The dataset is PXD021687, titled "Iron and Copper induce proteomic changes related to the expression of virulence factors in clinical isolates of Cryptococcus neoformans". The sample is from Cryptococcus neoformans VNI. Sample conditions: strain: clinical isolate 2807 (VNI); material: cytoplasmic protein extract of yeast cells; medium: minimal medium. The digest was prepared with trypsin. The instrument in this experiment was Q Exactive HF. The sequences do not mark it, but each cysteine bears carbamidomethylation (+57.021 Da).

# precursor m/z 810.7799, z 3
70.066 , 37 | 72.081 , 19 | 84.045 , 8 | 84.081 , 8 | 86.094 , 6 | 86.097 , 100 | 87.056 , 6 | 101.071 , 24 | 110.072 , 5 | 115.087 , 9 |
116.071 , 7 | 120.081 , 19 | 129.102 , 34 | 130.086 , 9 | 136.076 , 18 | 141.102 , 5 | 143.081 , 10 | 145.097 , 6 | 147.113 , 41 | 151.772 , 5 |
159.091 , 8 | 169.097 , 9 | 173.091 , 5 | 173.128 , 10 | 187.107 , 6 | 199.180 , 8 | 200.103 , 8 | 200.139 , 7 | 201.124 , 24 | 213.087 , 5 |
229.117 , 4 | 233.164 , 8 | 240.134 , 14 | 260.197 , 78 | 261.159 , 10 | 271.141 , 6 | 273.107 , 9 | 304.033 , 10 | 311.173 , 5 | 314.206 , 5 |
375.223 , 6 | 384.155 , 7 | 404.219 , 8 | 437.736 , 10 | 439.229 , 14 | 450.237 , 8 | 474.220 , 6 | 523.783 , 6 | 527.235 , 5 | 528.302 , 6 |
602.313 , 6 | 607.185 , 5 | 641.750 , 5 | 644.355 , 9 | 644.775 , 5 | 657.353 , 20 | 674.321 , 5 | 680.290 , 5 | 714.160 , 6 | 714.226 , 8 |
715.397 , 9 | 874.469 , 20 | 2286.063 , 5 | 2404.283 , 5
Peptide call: ISGTDKISILDLQNFKPGQDIK
Probability correct: 90%
Mods: none | Chemical formula: C108H180N28O35 | Monoisotopic mass: 2429.3166 Da | Precursor mass error: +0.5 ppm | Species: Cryptococcus neoformans | Measured neutral mass: 2429.318 Da | Order not fixed by the main ion series: I1-S2, G3-D5, S8-D11, L12-Q13, N14-K16, P17-Q19
Fragment annotation:
ion	m/z
immonium L/I	86.10
y2	260.20
y1	147.11
immonium P	70.07
y1-H2O	129.10
b2	201.12
immonium Q	101.07
y6	657.35
immonium F	120.08
b3-H2O	240.13
a2	173.13
y1-NH3	130.09
b7	715.40
y11(2+)	644.36
immonium K-NH3	84.08
immonium Q-NH3	84.05
y3	375.22
immonium N	87.06
b6	602.31
b5	474.22
y9(2+)	523.78
int(ISI)	314.21
int(LD)	229.12